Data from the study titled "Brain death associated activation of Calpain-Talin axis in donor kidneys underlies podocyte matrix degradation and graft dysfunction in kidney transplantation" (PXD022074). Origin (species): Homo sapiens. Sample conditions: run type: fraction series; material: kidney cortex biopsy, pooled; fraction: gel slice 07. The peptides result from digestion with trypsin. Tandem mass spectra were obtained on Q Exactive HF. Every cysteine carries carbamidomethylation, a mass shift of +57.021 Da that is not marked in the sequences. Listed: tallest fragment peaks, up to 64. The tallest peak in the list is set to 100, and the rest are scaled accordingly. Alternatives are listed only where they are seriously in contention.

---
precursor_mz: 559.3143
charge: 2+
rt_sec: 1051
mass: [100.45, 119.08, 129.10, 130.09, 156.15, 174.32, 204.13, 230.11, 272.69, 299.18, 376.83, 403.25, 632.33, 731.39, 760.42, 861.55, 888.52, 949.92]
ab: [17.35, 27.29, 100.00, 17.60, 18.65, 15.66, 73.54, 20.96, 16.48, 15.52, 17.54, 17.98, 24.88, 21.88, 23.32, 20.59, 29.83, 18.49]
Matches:
1. TQKKAEVEGK 90%
Modified residues: none
Elemental formula: C47H84N14O17
Calculated monoisotopic mass: 1116.6139 Da
Mass error: +0.1 ppm
Share of listed intensity explained: 58%
Organism: Homo sapiens
Neutral mass: 1116.614 Da
Residues whose order the peaks leave open: T1-Q2, A5-E8, G9-K10
What each peak is:
129.10: y1-H2O
130.09: y1-NH3
204.13: y2
230.11: b2
632.33: y6
760.42: y7
888.52: y8